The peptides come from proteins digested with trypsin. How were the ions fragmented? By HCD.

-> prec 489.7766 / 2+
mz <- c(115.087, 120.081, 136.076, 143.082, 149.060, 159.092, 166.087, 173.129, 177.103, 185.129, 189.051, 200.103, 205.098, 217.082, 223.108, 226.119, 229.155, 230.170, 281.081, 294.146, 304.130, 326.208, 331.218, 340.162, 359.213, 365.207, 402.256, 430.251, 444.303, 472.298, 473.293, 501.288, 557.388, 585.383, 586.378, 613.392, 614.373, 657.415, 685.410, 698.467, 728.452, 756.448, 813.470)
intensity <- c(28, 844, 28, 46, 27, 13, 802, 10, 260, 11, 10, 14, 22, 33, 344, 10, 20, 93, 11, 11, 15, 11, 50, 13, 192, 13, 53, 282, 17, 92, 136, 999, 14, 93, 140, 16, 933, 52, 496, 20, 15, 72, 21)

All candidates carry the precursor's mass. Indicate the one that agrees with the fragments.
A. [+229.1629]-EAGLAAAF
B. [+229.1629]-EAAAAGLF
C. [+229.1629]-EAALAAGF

The answer is C.

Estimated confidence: 99%
Explained peaks:
- 501.288: b3
- 614.373: b4
- 120.081: imm. F
- 166.087: y1
- 685.410: b5
- 223.108: y2
- 430.251: b2
- 359.213: b1
- 586.378: a4
- 473.293: a3
- 230.170: intact tag
- 756.448: b6
- 402.256: a2
- 657.415: a5
- 331.218: a1
- 143.082: internal AA
- 115.087: internal AA-CO
- 205.098: y2-H2O
- 813.470: b7
- 728.452: a6
- 200.103: internal AAG
- 294.146: y3
- 185.129: internal AL